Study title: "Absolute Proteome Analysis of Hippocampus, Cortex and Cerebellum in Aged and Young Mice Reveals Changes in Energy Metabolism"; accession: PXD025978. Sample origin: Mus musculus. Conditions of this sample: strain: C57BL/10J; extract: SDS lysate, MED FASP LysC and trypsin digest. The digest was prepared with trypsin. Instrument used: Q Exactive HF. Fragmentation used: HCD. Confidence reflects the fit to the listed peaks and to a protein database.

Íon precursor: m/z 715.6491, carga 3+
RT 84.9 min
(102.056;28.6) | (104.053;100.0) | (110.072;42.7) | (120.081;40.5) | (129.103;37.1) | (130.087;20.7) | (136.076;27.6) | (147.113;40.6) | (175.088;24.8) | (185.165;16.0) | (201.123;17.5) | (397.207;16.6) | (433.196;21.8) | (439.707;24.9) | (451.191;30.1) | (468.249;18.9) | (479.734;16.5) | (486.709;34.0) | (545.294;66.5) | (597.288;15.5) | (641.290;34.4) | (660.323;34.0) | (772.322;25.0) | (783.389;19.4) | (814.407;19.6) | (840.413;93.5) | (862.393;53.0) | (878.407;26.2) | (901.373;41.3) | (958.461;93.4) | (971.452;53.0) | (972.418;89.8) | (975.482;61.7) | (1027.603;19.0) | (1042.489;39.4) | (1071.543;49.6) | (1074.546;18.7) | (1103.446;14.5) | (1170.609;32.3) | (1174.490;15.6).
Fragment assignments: y1 (147.113), y3 (397.207), y4 (468.249), y5 (597.288), y7 (783.389), y8 (840.413), y9 (971.452), y10 (1042.489), b6 (641.290), b8 (901.373), b8²⁺ (451.191), b9 (972.418), b9²⁺ (486.709), b10 (1103.446), b11 (1174.490), y1-H2O (129.103), y1-NH3 (130.087), imm(E) (102.056), imm(M) (104.053), imm(H) (110.072), imm(Y) (136.076)
What it could be:
1) SHSTDLMEAMAMGSVEASYK [0.99]
PTMs: none | Precursor mass error: +1.4 ppm | Bond coverage: 11 of 19 | Protein's organism: Mus musculus | Order not shown by the fragments: S1-L6, M7-E8, S14-V15, S18-Y19